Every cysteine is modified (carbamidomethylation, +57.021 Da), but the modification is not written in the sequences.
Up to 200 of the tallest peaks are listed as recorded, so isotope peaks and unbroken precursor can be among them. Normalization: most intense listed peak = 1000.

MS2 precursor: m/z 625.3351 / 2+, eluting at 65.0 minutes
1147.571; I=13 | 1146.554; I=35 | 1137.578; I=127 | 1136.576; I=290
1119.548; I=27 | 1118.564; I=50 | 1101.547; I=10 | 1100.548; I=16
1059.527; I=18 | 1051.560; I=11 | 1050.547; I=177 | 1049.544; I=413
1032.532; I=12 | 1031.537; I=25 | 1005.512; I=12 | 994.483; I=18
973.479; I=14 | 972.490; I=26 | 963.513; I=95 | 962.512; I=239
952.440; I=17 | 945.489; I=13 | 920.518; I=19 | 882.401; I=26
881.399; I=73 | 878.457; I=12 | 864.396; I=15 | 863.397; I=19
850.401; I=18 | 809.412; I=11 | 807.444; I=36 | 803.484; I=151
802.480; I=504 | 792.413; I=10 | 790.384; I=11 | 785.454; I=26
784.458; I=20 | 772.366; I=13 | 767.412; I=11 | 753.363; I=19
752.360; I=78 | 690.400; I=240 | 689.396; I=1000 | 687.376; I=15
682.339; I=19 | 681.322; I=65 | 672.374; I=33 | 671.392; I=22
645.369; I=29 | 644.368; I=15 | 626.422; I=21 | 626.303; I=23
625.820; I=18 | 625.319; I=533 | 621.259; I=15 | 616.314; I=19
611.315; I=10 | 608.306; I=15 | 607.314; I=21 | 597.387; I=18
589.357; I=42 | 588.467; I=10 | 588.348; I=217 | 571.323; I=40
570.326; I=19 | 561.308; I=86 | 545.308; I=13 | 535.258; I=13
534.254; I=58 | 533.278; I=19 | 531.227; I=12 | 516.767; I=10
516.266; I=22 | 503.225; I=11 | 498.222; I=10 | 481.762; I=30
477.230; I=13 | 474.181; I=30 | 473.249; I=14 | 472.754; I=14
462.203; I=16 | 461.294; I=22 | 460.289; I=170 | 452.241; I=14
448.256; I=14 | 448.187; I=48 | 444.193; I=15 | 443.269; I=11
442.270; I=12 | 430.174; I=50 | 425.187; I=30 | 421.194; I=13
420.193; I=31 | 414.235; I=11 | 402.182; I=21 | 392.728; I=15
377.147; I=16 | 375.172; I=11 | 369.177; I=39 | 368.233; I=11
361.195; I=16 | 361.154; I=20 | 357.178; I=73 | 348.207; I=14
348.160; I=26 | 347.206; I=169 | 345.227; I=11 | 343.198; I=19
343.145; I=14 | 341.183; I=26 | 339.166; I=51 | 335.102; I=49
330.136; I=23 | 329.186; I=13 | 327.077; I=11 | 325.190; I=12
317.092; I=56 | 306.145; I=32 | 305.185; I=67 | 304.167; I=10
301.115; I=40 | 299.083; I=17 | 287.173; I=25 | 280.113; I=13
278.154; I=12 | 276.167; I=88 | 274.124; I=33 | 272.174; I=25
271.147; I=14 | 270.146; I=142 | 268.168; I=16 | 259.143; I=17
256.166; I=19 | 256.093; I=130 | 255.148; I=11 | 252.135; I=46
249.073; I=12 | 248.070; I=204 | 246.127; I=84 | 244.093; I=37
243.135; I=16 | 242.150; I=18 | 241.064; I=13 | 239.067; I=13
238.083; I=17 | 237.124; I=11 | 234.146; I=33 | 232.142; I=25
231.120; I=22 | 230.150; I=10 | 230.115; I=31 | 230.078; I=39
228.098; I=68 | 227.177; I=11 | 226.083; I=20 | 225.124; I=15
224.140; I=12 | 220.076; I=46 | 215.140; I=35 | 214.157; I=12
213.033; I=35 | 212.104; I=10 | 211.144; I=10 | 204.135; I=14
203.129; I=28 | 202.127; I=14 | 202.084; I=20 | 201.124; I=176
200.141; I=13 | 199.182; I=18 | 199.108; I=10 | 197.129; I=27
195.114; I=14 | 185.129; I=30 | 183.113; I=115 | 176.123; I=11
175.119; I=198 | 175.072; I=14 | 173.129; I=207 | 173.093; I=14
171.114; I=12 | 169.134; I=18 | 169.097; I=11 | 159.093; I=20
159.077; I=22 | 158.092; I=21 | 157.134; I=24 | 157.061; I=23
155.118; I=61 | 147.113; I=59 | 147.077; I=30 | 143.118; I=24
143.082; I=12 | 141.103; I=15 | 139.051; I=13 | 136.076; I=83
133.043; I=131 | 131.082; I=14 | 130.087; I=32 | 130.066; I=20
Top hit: LSSCITQLATR (prob. 99%)
Modified residues: only the fixed ones
Molecular formula: C51H92N16O18S
Calculated mass: 1248.6496 Da
Precursor mass error: +4.8 ppm
Share of listed intensity explained: 64%
Backbone bonds with an ion: 10 of 10
Measured neutral mass: 1248.656 Da
Residues whose order the peaks leave open: none
Fragment annotation:
  133.04 immonium C(cam)
  147.08 int(SS-CO)
  157.06 int(SS-H2O)
  157.13 int(LA-CO)
  158.09 y1-NH3
  173.09 int(AT)
  173.13 a2
  175.07 int(SS)
  175.12 y1
  176.12 y1 isotope
  183.11 b2-H2O
  185.13 int(LA)
  197.13 int(IT-H2O)
  201.12 b2
  202.13 b2 isotope
  212.10 int(TQ-H2O)
  214.16 int(QL-CO)
  215.14 int(IT)
  220.08 int(SC-CO)
  230.12 int(TQ)
  242.15 int(QL)
  246.13 int(CI-CO)
  248.07 int(SC)
  249.07 int(SC) isotope
  259.14 y2-NH3
  270.15 b3-H2O
  271.15 b3-H2O isotope
  274.12 int(CI)
  276.17 y2
  317.09 int(SSC-H2O)
  325.19 int(ITQ-H2O)
  335.10 int(SSC)
  343.15 int(SCI-H2O)
  343.20 int(ITQ)
  347.21 y3
  348.21 y3 isotope
  361.15 int(SCI)
  375.17 int(CIT)
  414.24 int(TQLA)
  420.19 a4
  421.19 a4 isotope
  430.17 b4-H2O
  448.19 b4
  460.29 y4
  461.29 y4 isotope
  462.20 int(SCIT)
  472.75 y8-H2O++
  473.25 y8-NH3++
  481.76 y8++
  516.27 y9-H2O++
  516.77 y9-H2O++ isotope
  571.32 y5-NH3
  588.35 y5
  589.36 y5 isotope
  671.39 y6-H2O
  672.37 y6-NH3
  689.40 y6
  690.40 y6 isotope
  772.37 b7-H2O
  785.45 y7-NH3
  790.38 b7
  802.48 y7
  803.48 y7 isotope
  945.49 y8-NH3
  962.51 y8
  963.51 y8 isotope
  1031.54 y9-H2O
  1032.53 y9-H2O isotope
  1049.54 y9
  1050.55 y9 isotope
  1118.56 y10-H2O
  1119.55 y10-NH3
  1136.58 y10
  1137.58 y10 isotope

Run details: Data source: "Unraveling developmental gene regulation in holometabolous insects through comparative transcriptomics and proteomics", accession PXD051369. The sample was taken from Bombyx mori. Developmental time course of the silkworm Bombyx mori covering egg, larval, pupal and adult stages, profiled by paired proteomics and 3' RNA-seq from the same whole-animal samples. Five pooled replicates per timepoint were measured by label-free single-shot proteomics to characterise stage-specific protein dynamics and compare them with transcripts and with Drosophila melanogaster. The sample: material: whole animal; time: pupa, day 3 post-pupation; stage: pupa. enzyme=trypsin. The peptide ions were fragmented by HCD; the mass spectrometer was Orbitrap Exploris 480.